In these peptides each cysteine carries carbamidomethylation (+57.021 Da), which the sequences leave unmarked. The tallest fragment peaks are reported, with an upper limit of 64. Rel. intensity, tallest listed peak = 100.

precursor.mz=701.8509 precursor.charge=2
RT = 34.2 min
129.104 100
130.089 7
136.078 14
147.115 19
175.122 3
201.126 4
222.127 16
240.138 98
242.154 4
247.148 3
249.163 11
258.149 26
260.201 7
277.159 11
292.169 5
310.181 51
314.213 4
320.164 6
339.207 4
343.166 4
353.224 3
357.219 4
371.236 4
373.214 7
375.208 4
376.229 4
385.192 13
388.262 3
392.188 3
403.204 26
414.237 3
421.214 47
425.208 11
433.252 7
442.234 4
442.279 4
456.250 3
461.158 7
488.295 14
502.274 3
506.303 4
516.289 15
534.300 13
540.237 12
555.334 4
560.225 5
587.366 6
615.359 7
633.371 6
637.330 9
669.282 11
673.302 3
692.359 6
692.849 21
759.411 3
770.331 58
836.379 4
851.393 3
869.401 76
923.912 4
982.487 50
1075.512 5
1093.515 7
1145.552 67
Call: EKYIVTEDDYK, firm
Modified residues: none; Monoisotopic mass: 1401.6664 Da; Precursor mass error: +14.9 ppm; Cleavages seen: 10 of 10; Protein match: Uncharacterized protein (BTBSAS_110049, A0A1D2KJ00); Residues: 152-162; Protein's organism: Brochothrix thermosphacta; Neutral mass: 1401.687 Da
Peak labels: 129.104 is y1-H2O, 240.138 is b2-H2O, 869.401 is y7, 1145.552 is y9, 770.331 is y6, 310.181 is y2, 982.487 is y8, 421.214 is b3, 403.204 is b3-H2O, 258.149 is b2, 692.849 is precursor-H2O++, 147.115 is y1, 516.289 is b4-H2O, 136.078 is immonium Y, 534.300 is b4, 540.237 is y4, 425.208 is y3, 669.282 is y5, 249.163 is internal YI-CO, 277.159 is internal YI, 637.330 is y10++, 461.158 is internal TEDD, 1093.515 is b9, 615.359 is b5-H2O, 130.089 is y1-NH3, 633.371 is b5, 292.169 is y2-H2O, 1075.512 is b9-H2O, 314.213 is internal IVT, 506.303 is a4, 201.126 is internal VT, 376.229 is internal YIV, 851.393 is y7-H2O

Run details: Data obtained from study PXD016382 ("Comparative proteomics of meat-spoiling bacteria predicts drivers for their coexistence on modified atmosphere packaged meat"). Conditions of this sample: material: bacterial cells; medium: meat simulation medium; time: exponential growth phase. The enzyme used for digestion was trypsin. Note that the data were acquired on Q Exactive HF-X with HCD fragmentation.